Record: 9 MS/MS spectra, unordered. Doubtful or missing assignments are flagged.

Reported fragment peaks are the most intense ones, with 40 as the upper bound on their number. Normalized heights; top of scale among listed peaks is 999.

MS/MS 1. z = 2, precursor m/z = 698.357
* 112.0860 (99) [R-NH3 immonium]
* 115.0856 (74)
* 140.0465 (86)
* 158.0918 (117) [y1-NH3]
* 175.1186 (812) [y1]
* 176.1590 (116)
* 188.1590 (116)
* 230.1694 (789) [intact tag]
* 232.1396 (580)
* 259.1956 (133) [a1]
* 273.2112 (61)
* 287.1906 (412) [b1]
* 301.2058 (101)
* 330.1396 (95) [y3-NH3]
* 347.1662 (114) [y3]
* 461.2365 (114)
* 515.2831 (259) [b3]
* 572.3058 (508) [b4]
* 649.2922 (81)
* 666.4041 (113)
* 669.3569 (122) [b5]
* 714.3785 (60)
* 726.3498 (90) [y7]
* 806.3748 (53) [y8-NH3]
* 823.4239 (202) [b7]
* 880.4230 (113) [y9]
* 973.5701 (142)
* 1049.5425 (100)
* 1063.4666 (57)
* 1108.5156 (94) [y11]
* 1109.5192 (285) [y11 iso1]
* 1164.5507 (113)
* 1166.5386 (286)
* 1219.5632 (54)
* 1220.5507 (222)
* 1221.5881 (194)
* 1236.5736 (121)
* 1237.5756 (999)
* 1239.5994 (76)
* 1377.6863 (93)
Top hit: (+229.16)-GPMGPPGPQGDR picked at isotope +1, 99%

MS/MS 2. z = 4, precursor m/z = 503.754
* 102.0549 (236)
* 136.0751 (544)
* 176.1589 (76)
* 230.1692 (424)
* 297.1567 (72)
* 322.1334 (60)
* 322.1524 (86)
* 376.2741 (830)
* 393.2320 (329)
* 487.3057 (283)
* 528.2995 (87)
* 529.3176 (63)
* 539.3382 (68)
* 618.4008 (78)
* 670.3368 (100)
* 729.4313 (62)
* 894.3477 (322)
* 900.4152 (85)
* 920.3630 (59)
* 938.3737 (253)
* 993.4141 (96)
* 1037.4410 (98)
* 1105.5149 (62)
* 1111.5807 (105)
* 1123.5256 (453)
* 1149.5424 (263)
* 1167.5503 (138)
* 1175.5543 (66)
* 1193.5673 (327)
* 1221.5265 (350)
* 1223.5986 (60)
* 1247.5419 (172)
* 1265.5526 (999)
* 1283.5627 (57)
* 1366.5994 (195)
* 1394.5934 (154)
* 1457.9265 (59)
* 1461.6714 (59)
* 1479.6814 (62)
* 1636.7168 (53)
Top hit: no reliable match

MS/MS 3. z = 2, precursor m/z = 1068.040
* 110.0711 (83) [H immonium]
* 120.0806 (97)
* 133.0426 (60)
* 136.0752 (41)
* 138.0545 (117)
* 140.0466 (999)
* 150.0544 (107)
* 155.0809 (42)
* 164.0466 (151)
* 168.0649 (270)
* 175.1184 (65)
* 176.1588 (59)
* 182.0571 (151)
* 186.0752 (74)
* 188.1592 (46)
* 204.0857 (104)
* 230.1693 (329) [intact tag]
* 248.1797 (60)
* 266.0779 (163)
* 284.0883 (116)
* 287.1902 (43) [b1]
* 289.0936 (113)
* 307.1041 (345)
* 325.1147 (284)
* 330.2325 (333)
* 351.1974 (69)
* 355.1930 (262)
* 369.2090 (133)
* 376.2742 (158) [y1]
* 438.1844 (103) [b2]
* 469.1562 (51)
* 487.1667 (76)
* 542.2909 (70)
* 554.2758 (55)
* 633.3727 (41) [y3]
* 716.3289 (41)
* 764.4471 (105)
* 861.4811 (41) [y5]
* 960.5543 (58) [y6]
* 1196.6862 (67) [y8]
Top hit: (+229.16)-GC(+47.98)WDSIHVVEVQEK(+229.16), 40%

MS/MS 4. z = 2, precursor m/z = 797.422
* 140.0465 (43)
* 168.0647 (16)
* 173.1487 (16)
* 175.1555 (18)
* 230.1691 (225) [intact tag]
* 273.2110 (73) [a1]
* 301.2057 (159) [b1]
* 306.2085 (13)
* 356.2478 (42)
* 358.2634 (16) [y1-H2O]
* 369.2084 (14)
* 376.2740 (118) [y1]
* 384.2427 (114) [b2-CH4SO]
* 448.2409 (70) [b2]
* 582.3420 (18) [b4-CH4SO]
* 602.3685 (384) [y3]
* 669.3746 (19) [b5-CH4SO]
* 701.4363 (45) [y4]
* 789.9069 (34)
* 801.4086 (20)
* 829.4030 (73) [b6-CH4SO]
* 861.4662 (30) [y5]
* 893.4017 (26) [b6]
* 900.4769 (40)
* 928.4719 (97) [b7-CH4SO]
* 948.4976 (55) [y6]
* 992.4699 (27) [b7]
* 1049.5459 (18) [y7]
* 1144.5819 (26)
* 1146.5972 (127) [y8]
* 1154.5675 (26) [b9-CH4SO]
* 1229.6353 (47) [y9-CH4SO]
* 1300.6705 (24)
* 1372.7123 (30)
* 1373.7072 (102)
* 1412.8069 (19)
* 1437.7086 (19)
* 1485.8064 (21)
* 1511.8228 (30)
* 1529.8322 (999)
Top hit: (+229.16)-AM(+15.99)PTSC(+57.02)VPEK(+229.16), 99%

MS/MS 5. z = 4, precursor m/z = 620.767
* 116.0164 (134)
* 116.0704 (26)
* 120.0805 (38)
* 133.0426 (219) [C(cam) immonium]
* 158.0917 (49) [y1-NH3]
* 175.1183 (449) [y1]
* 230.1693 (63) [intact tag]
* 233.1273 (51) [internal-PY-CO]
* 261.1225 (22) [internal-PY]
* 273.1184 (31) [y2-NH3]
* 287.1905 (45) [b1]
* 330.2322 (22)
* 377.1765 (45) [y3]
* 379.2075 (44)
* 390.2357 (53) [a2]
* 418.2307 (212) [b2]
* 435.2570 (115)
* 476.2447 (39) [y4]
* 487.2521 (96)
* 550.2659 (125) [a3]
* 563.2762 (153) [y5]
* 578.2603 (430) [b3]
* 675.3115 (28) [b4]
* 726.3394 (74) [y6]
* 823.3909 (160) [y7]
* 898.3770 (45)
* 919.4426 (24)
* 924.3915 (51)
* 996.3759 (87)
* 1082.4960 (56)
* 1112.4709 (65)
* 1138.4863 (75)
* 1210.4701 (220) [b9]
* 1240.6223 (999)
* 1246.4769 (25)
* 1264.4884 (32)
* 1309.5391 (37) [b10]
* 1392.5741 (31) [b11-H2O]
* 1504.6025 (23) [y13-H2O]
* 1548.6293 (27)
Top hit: (+229.16)-GMC(+57.02)PPADVDVTSC(+57.02)PYSVSDR with a potassium ion in place of a proton (+37.956 Da) (unlocalised), 90%

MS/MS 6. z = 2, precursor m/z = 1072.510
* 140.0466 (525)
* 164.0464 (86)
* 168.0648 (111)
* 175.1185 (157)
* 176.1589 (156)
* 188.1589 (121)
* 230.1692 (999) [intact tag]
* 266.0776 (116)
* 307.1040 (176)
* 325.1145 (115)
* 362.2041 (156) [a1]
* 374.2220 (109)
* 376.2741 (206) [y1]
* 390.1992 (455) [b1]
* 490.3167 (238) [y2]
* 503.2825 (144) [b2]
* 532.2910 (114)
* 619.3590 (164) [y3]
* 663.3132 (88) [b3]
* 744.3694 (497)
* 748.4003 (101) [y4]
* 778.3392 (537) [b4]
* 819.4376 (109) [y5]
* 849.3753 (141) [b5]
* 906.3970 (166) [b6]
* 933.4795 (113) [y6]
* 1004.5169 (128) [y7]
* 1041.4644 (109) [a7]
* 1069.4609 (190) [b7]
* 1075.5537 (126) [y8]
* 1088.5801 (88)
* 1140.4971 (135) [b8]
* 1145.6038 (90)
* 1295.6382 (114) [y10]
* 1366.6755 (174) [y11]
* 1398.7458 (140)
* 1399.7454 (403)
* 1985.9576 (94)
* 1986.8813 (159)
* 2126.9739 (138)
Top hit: (+229.16)-C(+57.02)IC(+57.02)N(+0.98)AGYAANAEENK(+229.16), 99%

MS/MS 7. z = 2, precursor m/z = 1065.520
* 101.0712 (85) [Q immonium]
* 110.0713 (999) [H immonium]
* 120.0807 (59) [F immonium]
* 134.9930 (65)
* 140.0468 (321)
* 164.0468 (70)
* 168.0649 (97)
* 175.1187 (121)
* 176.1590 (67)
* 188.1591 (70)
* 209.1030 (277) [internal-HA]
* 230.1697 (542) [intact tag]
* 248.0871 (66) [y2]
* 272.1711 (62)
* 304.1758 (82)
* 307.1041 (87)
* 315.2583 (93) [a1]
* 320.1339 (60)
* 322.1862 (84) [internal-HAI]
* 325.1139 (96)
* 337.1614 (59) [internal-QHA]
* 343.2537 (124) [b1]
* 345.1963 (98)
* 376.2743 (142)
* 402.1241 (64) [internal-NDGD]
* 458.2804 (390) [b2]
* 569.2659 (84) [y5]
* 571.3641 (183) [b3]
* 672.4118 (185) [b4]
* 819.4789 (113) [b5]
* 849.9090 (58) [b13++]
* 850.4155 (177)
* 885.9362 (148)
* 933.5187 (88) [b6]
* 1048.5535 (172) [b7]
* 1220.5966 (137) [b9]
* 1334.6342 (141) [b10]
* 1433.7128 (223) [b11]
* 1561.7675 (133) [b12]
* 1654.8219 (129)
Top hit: (+229.16)-IDITFNDGDNVQHAIND, 99%

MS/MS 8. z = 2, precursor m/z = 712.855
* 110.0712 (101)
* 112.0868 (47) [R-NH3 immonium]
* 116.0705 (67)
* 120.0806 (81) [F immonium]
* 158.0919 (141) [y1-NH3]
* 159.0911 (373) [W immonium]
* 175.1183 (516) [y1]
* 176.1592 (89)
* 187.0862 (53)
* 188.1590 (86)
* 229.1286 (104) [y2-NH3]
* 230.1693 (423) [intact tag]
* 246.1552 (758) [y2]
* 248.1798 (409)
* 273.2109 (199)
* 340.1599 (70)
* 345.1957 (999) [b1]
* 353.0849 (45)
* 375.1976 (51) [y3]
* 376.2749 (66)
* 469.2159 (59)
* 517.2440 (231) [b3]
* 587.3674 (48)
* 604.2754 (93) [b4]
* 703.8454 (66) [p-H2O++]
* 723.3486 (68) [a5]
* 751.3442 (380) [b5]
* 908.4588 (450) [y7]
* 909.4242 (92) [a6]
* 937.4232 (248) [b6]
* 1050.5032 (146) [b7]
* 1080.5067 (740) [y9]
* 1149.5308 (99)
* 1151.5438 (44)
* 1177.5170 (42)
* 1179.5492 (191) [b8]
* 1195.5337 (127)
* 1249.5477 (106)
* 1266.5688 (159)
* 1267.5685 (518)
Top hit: (+229.16)-N(+0.98)GDSFWLEAR, 99%

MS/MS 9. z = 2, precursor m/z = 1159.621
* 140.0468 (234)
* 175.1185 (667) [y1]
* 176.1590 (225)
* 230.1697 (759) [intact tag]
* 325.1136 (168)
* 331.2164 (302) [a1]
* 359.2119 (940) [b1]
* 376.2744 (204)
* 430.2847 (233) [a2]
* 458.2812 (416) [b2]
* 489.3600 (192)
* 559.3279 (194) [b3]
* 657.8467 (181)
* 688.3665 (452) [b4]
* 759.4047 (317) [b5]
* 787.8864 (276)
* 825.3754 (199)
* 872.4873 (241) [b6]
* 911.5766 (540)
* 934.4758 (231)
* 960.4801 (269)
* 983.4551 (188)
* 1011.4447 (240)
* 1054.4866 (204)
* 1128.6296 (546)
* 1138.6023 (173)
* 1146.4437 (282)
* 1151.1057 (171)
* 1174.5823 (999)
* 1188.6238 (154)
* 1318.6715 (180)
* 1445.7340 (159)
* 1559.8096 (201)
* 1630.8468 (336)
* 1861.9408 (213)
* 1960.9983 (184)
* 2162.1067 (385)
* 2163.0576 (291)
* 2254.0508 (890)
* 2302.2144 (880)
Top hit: (+229.16)-EVTEALQENSLGELNTALR picked at isotope +2, 70% or (+229.16)-EVTEALQEN(+0.98)SLGELNTALR picked at isotope +1, 10% or (+229.16)-EVTEALQENSLGELN(+0.98)TALR picked at isotope +1, 5%
Deamidation and a 13C precursor both add about 1 Da.

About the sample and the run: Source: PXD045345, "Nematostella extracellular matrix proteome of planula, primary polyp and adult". In terms of species, the sample is from Nematostella vectensis. The protein sample was treated with trypsin for digestion. Data were collected on Q Exactive.